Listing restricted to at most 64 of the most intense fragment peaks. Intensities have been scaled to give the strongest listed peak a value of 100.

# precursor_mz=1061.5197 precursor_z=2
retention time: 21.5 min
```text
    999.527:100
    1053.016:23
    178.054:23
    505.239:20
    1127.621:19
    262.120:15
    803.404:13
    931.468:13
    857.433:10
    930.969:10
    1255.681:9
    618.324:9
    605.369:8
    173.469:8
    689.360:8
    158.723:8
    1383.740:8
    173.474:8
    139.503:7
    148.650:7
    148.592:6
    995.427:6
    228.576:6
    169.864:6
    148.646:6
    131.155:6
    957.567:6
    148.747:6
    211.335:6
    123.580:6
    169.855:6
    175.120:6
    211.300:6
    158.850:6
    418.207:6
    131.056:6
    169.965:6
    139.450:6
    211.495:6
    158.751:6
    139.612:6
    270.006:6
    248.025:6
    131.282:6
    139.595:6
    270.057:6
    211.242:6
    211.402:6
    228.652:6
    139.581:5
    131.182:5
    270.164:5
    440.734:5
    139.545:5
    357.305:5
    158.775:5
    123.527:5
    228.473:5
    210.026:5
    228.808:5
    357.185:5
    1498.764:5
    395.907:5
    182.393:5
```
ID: FNFSGADQQKPVNAISGGER - high, 99%
Modifications: none
Precursor error: +0.4 ppm
Explained intensity: 49%
Cleavages seen: 13 of 19
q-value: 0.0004
Species: Kuenenia stuttgartiensis
Order not shown by the fragments: F1-N2, S4-A6, P11-V12, G17-E19
Fragment annotation:
```text
    999.527:100 y10
    1053.016:23 precursor-NH3^2
    178.054:23 ?
    505.239:20 y5
    1127.621:19 y11
    262.120:15 b2
    803.404:13 y8
    931.468:13 y18^2 isotope
    857.433:10 y17^2
    930.969:10 y18^2
    1255.681:9 y12
    618.324:9 y6
    605.369:8 ?
    173.469:8 ?
    689.360:8 y7
    158.723:8 ?
    1383.740:8 y13
    173.474:8 ?
    139.503:7 ?
    148.650:7 ?
    148.592:6 ?
    995.427:6 b9
    228.576:6 ?
    169.864:6 ?
    148.646:6 ?
    131.155:6 ?
    957.567:6 ?
    148.747:6 ?
    211.335:6 ?
    123.580:6 ?
    169.855:6 ?
    175.120:6 y1
    211.300:6 ?
    158.850:6 ?
    418.207:6 y4
    131.056:6 ?
    169.965:6 ?
    139.450:6 ?
    211.495:6 ?
    158.751:6 ?
    139.612:6 ?
    270.006:6 ?
    248.025:6 ?
    131.282:6 ?
    139.595:6 ?
    270.057:6 ?
    211.242:6 ?
    211.402:6 ?
    228.652:6 ?
    139.581:5 ?
    131.182:5 ?
    270.164:5 ?
    440.734:5 ?
    139.545:5 ?
    357.305:5 ?
    158.775:5 ?
    123.527:5 ?
    228.473:5 ?
    210.026:5 ?
    228.808:5 ?
    357.185:5 ?
    1498.764:5 y14
    395.907:5 ?
    182.393:5 ?
```

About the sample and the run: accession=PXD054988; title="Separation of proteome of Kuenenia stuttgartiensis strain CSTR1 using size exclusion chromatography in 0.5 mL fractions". Sample from Candidatus Kuenenia stuttgartensis. Experimental condition: run type: fraction series; strain: CSTR1; material: cell extract; extract: size exclusion fraction F18 (0.5 mL); fraction: F18. The peptides result from digestion with trypsin. Run on Orbitrap Fusion, fragmented with HCD.